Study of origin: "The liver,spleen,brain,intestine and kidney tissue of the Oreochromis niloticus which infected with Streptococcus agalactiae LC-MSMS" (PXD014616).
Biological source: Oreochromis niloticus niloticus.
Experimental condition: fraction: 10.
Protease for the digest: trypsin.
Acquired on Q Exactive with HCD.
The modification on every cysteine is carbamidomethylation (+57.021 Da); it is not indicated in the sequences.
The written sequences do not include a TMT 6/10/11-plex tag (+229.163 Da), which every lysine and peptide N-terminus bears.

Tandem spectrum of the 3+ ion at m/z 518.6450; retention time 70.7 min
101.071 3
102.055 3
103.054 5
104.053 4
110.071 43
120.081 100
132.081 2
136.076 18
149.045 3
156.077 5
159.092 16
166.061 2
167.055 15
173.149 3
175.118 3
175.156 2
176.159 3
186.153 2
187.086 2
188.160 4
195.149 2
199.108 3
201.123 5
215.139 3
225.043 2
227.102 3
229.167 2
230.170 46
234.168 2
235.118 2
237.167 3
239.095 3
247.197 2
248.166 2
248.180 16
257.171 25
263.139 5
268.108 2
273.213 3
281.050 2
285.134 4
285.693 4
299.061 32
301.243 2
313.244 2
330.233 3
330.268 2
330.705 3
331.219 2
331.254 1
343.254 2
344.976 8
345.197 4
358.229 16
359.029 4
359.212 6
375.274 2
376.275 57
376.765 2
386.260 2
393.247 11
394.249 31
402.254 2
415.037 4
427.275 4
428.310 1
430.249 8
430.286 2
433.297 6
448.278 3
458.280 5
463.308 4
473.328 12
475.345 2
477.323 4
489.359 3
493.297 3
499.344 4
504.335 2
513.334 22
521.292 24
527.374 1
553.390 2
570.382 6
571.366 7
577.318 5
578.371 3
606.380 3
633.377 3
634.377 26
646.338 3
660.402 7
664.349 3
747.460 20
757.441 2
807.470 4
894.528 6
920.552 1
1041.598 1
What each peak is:
| m/z | ion |
|---|---|
| 376.28 | y1+ +K |
| 513.33 | y2+ +H |
| 257.17 | y2++ |
| 660.40 | y3+ +F |
| 330.71 | y3++ |
| 807.47 | y4+ +F |
| 920.55 | y5+ +L |
| 358.23 | b1+ +Q |
| 521.29 | b2+ +Y |
| 634.38 | b3+ +L |
| 747.46 | b4+ +L |
| 894.53 | b5+ +F |
| 1041.60 | b6+ +F |
| 330.23 | a1+ |
| 493.30 | a2+ |
| 606.38 | a3+ |
| 285.13 | int FH |
| 101.07 | immonium Q |
| 110.07 | immonium H |
| 120.08 | immonium F |
| 136.08 | immonium Y |
| 230.17 | intact tag |
Peptide call: QYLLFFHK
Reliability: secure
Alternative assignments: nothing close
Molecular formula: C72[13C]8H118N14[15N]2O15
Share of listed intensity explained: 56%
Protein: Calcium uniporter protein (MCU, A0A669E527)
Organism: Oreochromis niloticus
Observed mass: 1552.913 Da